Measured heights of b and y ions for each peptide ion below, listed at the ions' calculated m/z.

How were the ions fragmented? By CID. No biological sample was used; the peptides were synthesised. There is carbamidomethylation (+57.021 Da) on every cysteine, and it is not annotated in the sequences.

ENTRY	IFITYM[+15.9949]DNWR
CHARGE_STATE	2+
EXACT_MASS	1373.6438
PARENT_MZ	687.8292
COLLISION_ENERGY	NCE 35
#mass	int	Ion
261.160	36	b2
361.198	8	y2
374.244	14	b3
450.687	2	y6++
475.241	18	y3
501.211	3	y7++
557.753	68	y8++
590.268	15	y4
631.287	18	y9++
638.355	8	b5
737.304	30	y5
785.390	6	b6
900.417	51	b7
1001.415	100	y7
1014.460	5	b8
1114.499	55	y8
1200.539	5	b9
1261.567	2	y9

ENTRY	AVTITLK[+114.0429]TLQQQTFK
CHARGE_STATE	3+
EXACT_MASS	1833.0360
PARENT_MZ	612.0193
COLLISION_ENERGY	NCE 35
#mass	int	Ion
272.160	4	b3
294.181	2	y2
385.245	3	b4
390.206	4	y6++
395.229	3	y3
446.748	6	y7++
486.292	3	b5
497.272	17	y8++
523.287	4	y4
528.327	3	b9++
592.356	5	b10++
599.376	4	b6
618.341	9	y9++
651.346	8	y5
656.385	2	b11++
674.883	19	y10++
720.414	2	b12++
725.407	64	y11++
770.938	2	b13++
779.405	100	y6
781.949	18	y12++
832.473	96	y13++
841.514	6	b7
844.473	2	b14++
882.007	2	y14++
892.489	2	y7
942.562	2	b8
993.536	2	y8
1055.646	1	b9

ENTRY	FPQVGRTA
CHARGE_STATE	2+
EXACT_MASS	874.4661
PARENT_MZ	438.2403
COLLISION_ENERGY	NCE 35
#mass	int	Ion
191.103	2	y2
245.128	9	b2
316.180	5	y6++
343.193	1	b6++
347.204	1	y3
364.706	100	y7++
373.187	5	b3
393.716	4	b7++
404.225	28	y4
472.255	8	b4
503.294	22	y5
631.352	32	y6
728.405	4	y7

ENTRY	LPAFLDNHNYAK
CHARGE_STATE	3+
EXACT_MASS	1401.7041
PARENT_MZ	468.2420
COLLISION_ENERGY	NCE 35
#mass	int	Ion
211.144	3	b2
316.661	1	y5++
373.683	16	y6++
431.196	100	y7++
487.738	4	y8++
495.256	1	y4
561.272	6	y9++
593.288	1	b10++
596.791	26	y10++
645.317	31	y11++
657.361	5	b6

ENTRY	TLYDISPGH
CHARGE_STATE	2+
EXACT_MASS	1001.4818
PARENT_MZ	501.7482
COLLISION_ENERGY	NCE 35
#mass	int	Ion
215.139	35	b2
310.151	18	y3
378.202	12	b3
394.682	12	y7++
397.183	35	y4
493.229	59	b4
606.313	24	b5
625.294	35	y6
788.357	100	y7

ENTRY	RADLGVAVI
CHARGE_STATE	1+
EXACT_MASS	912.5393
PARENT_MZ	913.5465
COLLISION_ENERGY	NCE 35
#mass	int	Ion
343.172	100	b3
456.257	19	b4
513.278	11	b5
612.346	21	b6
683.383	54	b7
782.452	74	b8

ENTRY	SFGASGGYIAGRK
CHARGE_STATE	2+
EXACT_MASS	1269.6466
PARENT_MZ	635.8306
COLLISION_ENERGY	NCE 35
#mass	int	Ion
235.108	11	b2
292.129	26	b3
303.214	8	y2
360.235	16	y3
363.166	8	b4
411.235	5	y8++
431.272	38	y4
450.198	5	b5
454.751	19	y9++
490.270	18	y10++
507.220	5	b6
518.780	100	y11++
544.357	27	y5
562.778	5	b12++
564.241	4	b7
592.315	25	y12++
707.420	15	y6
727.305	4	b8
764.441	25	y7
821.463	59	y8
840.389	4	b9
908.495	83	y9
911.426	4	b10
968.447	1	b11
979.532	7	y10
1036.553	36	y11
1124.548	11	b12

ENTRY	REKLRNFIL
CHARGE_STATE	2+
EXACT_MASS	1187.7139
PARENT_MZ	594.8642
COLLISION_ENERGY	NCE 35
#mass	int	Ion
245.186	4	y2
286.151	17	b2
342.219	33	b5++
392.254	100	y3
399.241	38	b6++
414.246	8	b3
452.292	8	y7++
472.775	42	b7++
506.297	8	y4
516.814	8	y8++
527.330	8	b4
529.317	96	b8++
662.398	8	y5
683.431	8	b5
775.482	12	y6
903.577	38	y7
1032.620	33	y8

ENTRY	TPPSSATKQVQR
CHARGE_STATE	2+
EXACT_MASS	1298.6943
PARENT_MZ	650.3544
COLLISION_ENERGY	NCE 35
#mass	int	Ion
199.108	4	b2
296.160	2	b3
303.178	4	y2
383.193	2	b4
402.246	5	y3
459.262	3	y8++
470.225	1	b5
502.778	3	y9++
530.305	13	y4
541.262	3	b6
551.304	100	y10++
599.831	99	y11++
658.399	7	y5
759.447	13	y6
770.404	5	b8
830.484	11	y7
898.463	1	b9
917.516	10	y8
997.531	3	b10
1004.548	14	y9
1101.601	68	y10
1125.590	5	b11

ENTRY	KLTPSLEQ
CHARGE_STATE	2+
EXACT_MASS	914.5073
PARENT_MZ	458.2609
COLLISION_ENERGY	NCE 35
#mass	int	Ion
147.076	13	y1
242.186	11	b2
276.119	8	y2
343.234	81	b3
385.226	7	b7++
389.203	2	y3
440.287	14	b4
476.235	2	y4
527.319	3	b5
573.288	100	y5
640.403	20	b6
674.336	17	y6
769.445	45	b7
787.420	3	y7

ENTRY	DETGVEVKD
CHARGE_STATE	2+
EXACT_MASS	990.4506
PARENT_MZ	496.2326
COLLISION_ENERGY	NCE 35
#mass	int	Ion
245.077	43	b2
245.629	4	y4++
262.140	41	y2
346.124	18	b3
361.208	22	y3
374.198	8	y7++
403.146	7	b4
429.714	29	b8++
438.719	4	y8++
490.251	8	y4
502.214	10	b5
589.319	10	y5
631.257	16	b6
646.341	45	y6
730.325	62	b7
747.388	100	y7
858.420	20	b8